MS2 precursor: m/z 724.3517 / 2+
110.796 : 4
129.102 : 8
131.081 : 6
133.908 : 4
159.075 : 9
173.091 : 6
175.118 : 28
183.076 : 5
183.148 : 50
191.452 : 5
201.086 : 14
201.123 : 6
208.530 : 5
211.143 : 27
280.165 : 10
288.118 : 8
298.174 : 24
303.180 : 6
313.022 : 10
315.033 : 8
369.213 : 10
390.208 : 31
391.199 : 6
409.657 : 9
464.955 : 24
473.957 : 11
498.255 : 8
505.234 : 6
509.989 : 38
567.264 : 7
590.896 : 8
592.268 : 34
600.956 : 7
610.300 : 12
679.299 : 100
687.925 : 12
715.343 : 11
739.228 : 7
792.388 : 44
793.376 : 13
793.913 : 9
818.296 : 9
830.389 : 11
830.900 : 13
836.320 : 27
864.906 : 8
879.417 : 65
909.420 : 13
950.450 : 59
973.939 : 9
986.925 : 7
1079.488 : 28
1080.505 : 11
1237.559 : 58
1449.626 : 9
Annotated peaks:
175.118: y1+ +R
303.180: y2+ +Q
390.208: y3+ +S
505.234: y4+ +D
592.268: y5+ +S
679.299: y6+ +S
792.388: y7+ +L
879.417: y8+ +S
950.450: y9+ +A
1079.488: y10+ +E
1237.559: y12+ +SA
211.143: b2+ +PL
298.174: b3+ +S
369.213: b4+ +A
498.255: b5+ +E
280.165: b3-H2O+
183.148: a2+
715.343: parent-H2O++
131.081: int SA-CO
159.075: int SA
173.091: int AE-CO
183.076: int AE-H2O
201.086: int AE
201.123: int LS
288.118: int SAE
Putative peptide: PLSAEASLSSDSQR (99%)
Mods: none
Molecular formula: C58H98N18O25
Monoisotopic mass: 1446.6951 Da
Error: -4.3 ppm
Matched intensity: 67%
From protein: RUN domain-containing protein 3A (RUNDC3A, Q59EK9)
Taxon: Homo sapiens
Residues whose order the peaks leave open: P1-L2

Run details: Sample organism: Homo sapiens. Peptide fragmentation: HCD.